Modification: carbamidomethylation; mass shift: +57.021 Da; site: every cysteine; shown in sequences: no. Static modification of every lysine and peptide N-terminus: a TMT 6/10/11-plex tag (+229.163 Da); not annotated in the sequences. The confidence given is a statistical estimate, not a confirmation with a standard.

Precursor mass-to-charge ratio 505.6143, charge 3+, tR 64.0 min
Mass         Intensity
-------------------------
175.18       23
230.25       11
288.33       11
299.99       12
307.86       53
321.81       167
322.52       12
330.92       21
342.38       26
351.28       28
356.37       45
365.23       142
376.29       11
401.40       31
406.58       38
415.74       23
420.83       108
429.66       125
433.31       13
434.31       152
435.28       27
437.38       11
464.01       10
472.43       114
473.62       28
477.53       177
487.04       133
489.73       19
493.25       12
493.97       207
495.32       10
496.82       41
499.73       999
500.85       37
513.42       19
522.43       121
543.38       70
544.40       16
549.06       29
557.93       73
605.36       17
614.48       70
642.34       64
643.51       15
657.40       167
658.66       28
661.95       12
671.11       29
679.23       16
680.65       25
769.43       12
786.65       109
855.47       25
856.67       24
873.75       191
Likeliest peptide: GFAHSENAALLR (prob. 99%)
Bond coverage: 8 of 11 | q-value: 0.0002 | Protein match: Ribosome assembly protein Noc2 (PAPYR_4195, A0ABQ8UNC4) | Neutral mass: 1513.821 Da | Order not shown by the fragments: G1-F2, A3-H4
Peak annotations: y1 (175.18), b4^2 (321.81), b5^2 (365.23), y3 (401.40), b6-18^2 (420.83), b6^2 (429.66), b2 (434.31), b2 iso1 (435.28), y4 (472.43), y4 iso1 (473.62), b7^2 (487.04), p-18^3 (499.73), b8^2 (522.43), y5 (543.38), y5 iso1 (544.40), b9^2 (557.93), b4 (642.34), b4 iso1 (643.51), y6 (657.40), b11^2 (671.11), y7 (786.65), y8 (873.75)

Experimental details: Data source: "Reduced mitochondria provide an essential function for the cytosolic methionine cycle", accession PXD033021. Species sampled: Paratrimastix pyriformis. Experimental condition: material: cells; tmt channels: differential centrifugation subcellular fractions (LOPIT). Digestion was done with trypsin. The spectra come from Orbitrap Fusion, and fragmentation was by CID. Fragment masses are of low resolution, good to about 0.5 m/z.